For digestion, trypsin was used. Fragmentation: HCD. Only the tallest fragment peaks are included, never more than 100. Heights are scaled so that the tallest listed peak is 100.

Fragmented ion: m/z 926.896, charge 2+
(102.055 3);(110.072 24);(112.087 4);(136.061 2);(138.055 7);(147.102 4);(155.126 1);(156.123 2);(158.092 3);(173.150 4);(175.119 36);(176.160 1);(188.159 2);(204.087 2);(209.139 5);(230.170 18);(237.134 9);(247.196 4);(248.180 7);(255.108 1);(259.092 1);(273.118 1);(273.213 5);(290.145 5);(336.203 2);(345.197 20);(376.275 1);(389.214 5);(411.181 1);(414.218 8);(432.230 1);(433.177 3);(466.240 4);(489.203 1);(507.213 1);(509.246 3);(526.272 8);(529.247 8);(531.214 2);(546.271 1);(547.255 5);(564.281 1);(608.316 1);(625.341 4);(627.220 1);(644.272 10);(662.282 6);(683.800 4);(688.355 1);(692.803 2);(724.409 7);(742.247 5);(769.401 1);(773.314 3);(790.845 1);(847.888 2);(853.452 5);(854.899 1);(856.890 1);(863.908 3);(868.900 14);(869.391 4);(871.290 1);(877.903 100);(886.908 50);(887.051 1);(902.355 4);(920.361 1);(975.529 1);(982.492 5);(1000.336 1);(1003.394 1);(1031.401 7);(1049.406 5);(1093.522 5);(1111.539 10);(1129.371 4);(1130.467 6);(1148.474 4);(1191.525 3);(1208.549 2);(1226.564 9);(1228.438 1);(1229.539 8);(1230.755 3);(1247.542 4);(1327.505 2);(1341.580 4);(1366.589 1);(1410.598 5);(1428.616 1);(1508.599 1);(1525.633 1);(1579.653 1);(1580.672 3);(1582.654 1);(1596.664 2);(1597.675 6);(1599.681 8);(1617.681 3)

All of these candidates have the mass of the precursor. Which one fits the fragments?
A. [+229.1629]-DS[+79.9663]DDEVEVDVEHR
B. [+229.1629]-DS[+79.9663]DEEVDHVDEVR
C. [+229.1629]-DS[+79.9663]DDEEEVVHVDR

C, sequence [+229.1629]-DS[+79.9663]DDEEEVVHVDR. Matched b and y ions by option: 10 for A, 6 for B and 20 for C.

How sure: 0.99
Marked peaks:
| m/z | ion |
|---|---|
| 175.12 | y1 |
| 290.15 | y2 |
| 389.21 | y3 |
| 526.27 | y4 |
| 625.34 | y5 |
| 724.41 | y6 |
| 853.45 | y7 |
| 982.49 | y8 |
| 1111.54 | y9 |
| 1226.56 | y10 |
| 1341.58 | y11 |
| 1508.60 | y12 |
| 345.20 | b1 |
| 627.22 | b3 |
| 742.25 | b4 |
| 871.29 | b5 |
| 1000.34 | b6 |
| 1129.37 | b7 |
| 1228.44 | b8 |
| 1327.51 | b9 |
| 158.09 | y1-NH3 |
| 273.12 | y2-NH3 |
| 509.25 | y4-NH3 |
| 608.32 | y5-NH3 |
| 1093.52 | y9-H2O |
| 1208.55 | y10-H2O |
| 1410.60 | y12-H3PO4 |
| 414.22 | b2-H3PO4 |
| 529.25 | b3-H3PO4 |
| 644.27 | b4-H3PO4 |
| 773.31 | b5-H3PO4 |
| 902.36 | b6-H3PO4 |
| 1031.40 | b7-H3PO4 |
| 1130.47 | b8-H3PO4 |
| 1229.54 | b9-H3PO4 |
| 1366.59 | b10-H3PO4 |
| 683.80 | b10-H3PO4++ |
| 790.85 | b12-H3PO4++ |
| 877.90 | p-H3PO4++ |
| 209.14 | int. VH-CO |
| 237.13 | int. VH |
| 259.09 | int. EE |
| 336.20 | int. VVH |
| 102.06 | E immonium |
| 110.07 | H immonium |
| 112.09 | R-NH3 immonium |
| 230.17 | cleaved tag |